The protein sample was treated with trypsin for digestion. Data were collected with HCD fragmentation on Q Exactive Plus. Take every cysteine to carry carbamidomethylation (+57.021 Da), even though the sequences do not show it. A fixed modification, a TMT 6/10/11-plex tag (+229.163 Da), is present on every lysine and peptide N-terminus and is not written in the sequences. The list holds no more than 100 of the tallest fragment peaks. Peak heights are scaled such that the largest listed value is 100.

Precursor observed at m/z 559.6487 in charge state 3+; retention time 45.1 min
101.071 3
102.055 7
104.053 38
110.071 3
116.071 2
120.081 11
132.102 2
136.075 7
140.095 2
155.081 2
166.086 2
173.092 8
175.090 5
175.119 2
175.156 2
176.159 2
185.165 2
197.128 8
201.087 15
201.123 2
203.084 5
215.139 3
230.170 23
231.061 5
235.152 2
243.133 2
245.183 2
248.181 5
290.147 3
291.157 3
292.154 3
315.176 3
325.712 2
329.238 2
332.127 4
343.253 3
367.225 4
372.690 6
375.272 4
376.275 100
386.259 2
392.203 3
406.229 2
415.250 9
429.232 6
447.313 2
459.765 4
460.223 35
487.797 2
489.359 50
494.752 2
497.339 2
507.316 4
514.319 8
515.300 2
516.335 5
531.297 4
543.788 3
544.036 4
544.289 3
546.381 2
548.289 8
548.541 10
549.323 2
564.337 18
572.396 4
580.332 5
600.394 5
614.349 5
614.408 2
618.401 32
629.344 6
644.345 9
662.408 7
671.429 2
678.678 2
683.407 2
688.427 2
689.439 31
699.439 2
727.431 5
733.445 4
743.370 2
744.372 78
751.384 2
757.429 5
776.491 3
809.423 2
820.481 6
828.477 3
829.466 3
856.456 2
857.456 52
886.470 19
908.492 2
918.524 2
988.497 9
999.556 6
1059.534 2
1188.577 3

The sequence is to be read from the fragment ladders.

Neutral mass 1675.924 Da (precursor m/z 559.6487, 3+).

y ions in order from the C-terminus, measured from water plus a proton (19.018):
y1 376.275: +357.257 = K(+229.16)
y2 489.359: +113.084 = L/I
y3 618.401: +129.042 = E
y4 689.439: +71.038 = A
y5 820.481: +131.042 = M
From the end of the y ladder to the whole peptide (MH+): 856.45 = an unread stretch

b ions in order from the N-terminus, measured from a proton (1.007):
b2 415.250: +414.243 = possibly A + N, or G + Q, after taking off the terminal +229.16
b3 514.319: +99.069 = V
b4 629.344: +115.025 = D
b5 744.372: +115.028 = D
b6 857.456: +113.084 = L/I
b7 988.497: +131.041 = M
b8 1059.534: +71.037 = A
b9 1188.577: +129.043 = E
Subtract the last b ion from the whole peptide (MH+, less water): 470.34 = possibly K(+229.16) + L/I

From these steps alone: [414.243]VDDLMAELK. Mass does not tell L from I, so L stands for either.

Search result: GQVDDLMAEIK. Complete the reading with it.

The gap of 414.243 is (+229.16)-GQ, calculated 414.243.
The whole peptide comes to 1675.922 Da, against 1675.924 measured.

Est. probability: 99%
Explained peaks: 376.275 y1, 489.359 y2, 245.183 y2^2+, 618.401 y3, 689.439 y4, 820.481 y5, 415.250 b2, 514.319 b3, 629.344 b4, 744.372 b5, 857.456 b6, 988.497 b7, 1059.534 b8, 1188.577 b9, 600.394 y3-H2O, 671.429 y4-H2O, 829.466 a6, 173.092 internal AE-CO, 175.090 internal MA-CO, 201.087 internal AE, 203.084 internal MA, 215.139 internal EI-CO, 231.061 internal DD, 243.133 internal EI, 332.127 internal MAE, 101.071 immonium Q, 102.055 immonium E, 104.053 immonium M, 230.170 tag ion